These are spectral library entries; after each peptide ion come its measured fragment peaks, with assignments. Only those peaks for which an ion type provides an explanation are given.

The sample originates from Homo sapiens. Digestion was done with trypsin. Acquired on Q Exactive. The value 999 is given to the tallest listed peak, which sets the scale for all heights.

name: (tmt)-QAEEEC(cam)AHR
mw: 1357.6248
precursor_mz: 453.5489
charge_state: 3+
peaks:
  - [358.228, 999, "b1"]
  - [175.119, 799, "y1"]
  - [429.265, 696, "b2"]
  - [558.308, 600, "b3"]
  - [110.071, 595, "H immonium"]
  - [543.244, 330, "y4"]
  - [383.214, 288, "y3"]
  - [230.170, 285, "whole tag"]
  - [330.233, 276, "a1"]
  - [687.349, 249, "b4"]
  - [312.177, 230, "y2"]
  - [401.270, 203, "a2"]
  - [530.313, 199, "a3"]
  - [133.043, 195, "C(cam) immonium"]
  - [672.287, 152, "y5"]
  - [659.355, 148, "a4"]
  - [158.092, 138, "y1-17"]
  - [209.103, 127, "int(AH)"]
  - [295.151, 125, "y2-17"]
  - [156.592, 94, "y2(2+)"]
  - [816.392, 92, "b5"]
  - [526.219, 90, "y4-17"]
  - [412.238, 89, "b2-17"]
  - [112.087, 79, "R-17 immonium"]
  - [654.274, 77, "y5-18"]
  - [801.329, 72, "y6"]
  - [181.108, 62, "int(AH-28)"]
  - [783.320, 50, "y6-18"]
  - [788.399, 49, "a5"]
  - [294.167, 44, "y2-18"]
  - [366.188, 42, "y3-17"]
  - [272.126, 38, "y4(2+)"]
  - [157.108, 37, "y1-18"]
  - [263.612, 28, "y4-17(2+)"]
Match confidence: 0.99

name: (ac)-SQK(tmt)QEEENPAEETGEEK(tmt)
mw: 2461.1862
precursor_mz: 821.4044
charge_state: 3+
peaks:
  - [230.170, 999, "whole tag"]
  - [691.381, 797, "y4"]
  - [1244.594, 637, "b8"]
  - [376.275, 611, "y1"]
  - [615.366, 556, "b3"]
  - [169.097, 448, "int(PA)"]
  - [792.428, 443, "y5"]
  - [505.317, 427, "y2"]
  - [1130.551, 411, "b7"]
  - [1001.506, 355, "b6"]
  - [298.139, 344, "int(PAE)"]
  - [872.469, 334, "b5"]
  - [743.418, 307, "b4"]
  - [141.102, 300, "int(PA-28)"]
  - [921.470, 281, "y6"]
  - [241.082, 258, "b2-17"]
  - [1050.510, 224, "y7"]
  - [240.098, 161, "b2-18"]
  - [259.092, 157, "int(EE)"]
  - [698.333, 156, "b10-17(2+)"]
  - [1218.603, 150, "y9"]
  - [587.371, 141, "a3"]
  - [634.359, 136, "y3"]
  - [715.430, 135, "a4"]
  - [486.324, 134, "int(QK(tmt))"]
  - [844.473, 127, "a5"]
  - [973.514, 125, "a6"]
  - [308.186, 120, "b3(2+)"]
  - [436.737, 116, "b5(2+)"]
  - [903.461, 116, "y6-18"]
  - [427.182, 109, "int(PAEE)"]
  - [1032.508, 108, "y7-18"]
  - [1216.601, 100, "a8"]
  - [487.305, 95, "y2-18"]
Match confidence: 0.99

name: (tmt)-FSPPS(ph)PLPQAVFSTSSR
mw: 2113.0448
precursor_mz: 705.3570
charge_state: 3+
peaks:
  - [230.169, 999, "whole tag"]
  - [464.269, 701, "b2"]
  - [854.433, 379, "y8"]
  - [684.328, 328, "y6"]
  - [297.155, 322, "int(PQA)"]
  - [1079.542, 271, "y10"]
  - [120.080, 264, "F immonium"]
  - [377.237, 239, "b1"]
  - [727.395, 235, "b5-98"]
  - [783.396, 203, "y7"]
  - [175.118, 175, "y1"]
  - [537.261, 161, "y5"]
  - [982.491, 158, "y9"]
  - [965.465, 116, "y9-17"]
  - [937.536, 113, "b7-98"]
  - [349.243, 112, "a1"]
  - [158.092, 84, "y1-17"]
  - [436.275, 81, "a2"]
  - [561.324, 72, "b3"]
  - [446.259, 69, "b2-18"]
  - [543.311, 61, "b3-18"]
  - [450.230, 59, "y4"]
Match confidence: 0.99